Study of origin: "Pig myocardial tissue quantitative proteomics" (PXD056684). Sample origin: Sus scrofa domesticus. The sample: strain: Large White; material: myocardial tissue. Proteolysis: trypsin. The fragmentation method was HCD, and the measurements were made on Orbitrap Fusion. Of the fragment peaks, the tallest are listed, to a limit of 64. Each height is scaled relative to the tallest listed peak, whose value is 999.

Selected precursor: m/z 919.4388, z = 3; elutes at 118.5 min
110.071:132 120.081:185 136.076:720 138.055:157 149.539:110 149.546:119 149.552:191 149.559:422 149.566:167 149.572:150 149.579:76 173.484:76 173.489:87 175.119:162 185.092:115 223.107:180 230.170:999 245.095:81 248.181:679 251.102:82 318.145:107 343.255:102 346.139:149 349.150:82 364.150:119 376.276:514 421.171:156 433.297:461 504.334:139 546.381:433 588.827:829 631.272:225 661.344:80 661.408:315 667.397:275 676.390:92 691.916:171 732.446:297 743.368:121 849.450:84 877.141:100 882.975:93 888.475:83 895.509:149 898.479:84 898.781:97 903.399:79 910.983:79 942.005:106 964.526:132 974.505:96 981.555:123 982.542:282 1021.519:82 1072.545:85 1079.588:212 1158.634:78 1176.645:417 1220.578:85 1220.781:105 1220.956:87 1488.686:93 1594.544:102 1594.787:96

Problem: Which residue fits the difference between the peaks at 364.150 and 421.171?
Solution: The spacing comes out at 57.021. That corresponds to glycine (G), residue mass 57.021.

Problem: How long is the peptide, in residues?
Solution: The peptide is 22 residues long.

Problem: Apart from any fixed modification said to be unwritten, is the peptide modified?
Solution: Yes. What should be reported: acetylation on the N-terminus, carbamidomethylation on C7, oxidation on M11, carbamidomethylation on C12 and a TMT 6/10/11-plex tag on K22.

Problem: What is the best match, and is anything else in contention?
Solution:
1. [Acetyl]-ASYGQTC[Carbamidomethyl]PRPM[Oxidation]C[Carbamidomethyl]IPPSYADLGK[TMT6plex] [very strong]

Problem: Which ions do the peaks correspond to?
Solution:
376.276: y1
433.297: y2
546.381: y3
661.408: y4
732.446: y5
895.509: y6
982.542: y7
1079.588: y8
1176.645: y9
588.827: y9++
364.150: b3
421.171: b4
964.526: y7-H2O
1158.634: y9-H2O
346.139: b3-H2O
185.092: internal PS
223.107: internal SY-CO
245.095: internal PM[Oxidation]
251.102: internal SY
349.150: internal YGQ
631.272: internal PPSYAD
136.076: Y immonium
230.170: tag ion

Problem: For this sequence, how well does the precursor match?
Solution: m/z (calc) = 919.4396; error = -0.9 ppm.